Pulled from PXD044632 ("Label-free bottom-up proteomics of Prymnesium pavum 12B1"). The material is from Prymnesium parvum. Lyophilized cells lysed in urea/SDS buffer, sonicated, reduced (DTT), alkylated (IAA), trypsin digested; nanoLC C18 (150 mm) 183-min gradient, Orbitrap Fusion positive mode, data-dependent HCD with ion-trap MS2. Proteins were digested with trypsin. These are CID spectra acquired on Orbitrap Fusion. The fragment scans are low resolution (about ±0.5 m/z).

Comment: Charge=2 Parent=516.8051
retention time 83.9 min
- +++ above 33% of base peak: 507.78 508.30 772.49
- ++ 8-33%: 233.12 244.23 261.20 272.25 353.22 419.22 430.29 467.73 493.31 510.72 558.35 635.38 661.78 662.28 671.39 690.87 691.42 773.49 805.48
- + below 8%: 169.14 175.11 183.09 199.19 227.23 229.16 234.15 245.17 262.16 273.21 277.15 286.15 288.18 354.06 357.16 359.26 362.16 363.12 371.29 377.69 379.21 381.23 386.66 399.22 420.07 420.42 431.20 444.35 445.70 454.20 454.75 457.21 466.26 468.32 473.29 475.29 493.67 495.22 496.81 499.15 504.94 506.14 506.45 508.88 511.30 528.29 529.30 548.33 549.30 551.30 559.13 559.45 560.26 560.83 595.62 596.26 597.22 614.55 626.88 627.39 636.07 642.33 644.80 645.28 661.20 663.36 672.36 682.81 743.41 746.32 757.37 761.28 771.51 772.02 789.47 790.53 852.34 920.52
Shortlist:
1. LFTINSLPK	secure, 99%
Modified residues: none
Elemental formula: C49H81N11O13
Calculated monoisotopic mass: 1031.6015 Da
Precursor mass error: -5.7 ppm
Intensity explained: 40%
Backbone bonds with an ion: 5 of 8
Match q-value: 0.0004
Protein: Uncharacterized protein (AB1Y20_003209, A0AB34JDS3)
Observed mass: 1031.596 Da
Residues whose order the peaks leave open: L1-F2, S6-L7, P8-K9
Fragment assignments: [(233.12, "a2"), (244.23, "y2"), (261.20, "b2"), (362.16, "b3"), (363.12, "b3 M+1"), (444.35, "y4"), (475.29, "b4"), (507.78, "p-H2O^2"), (558.35, "y5"), (671.39, "y6"), (672.36, "y6 M+1"), (771.51, "b7-H2O"), (772.49, "y7"), (773.49, "y7 M+1"), (789.47, "b7"), (790.53, "b7 M+1")]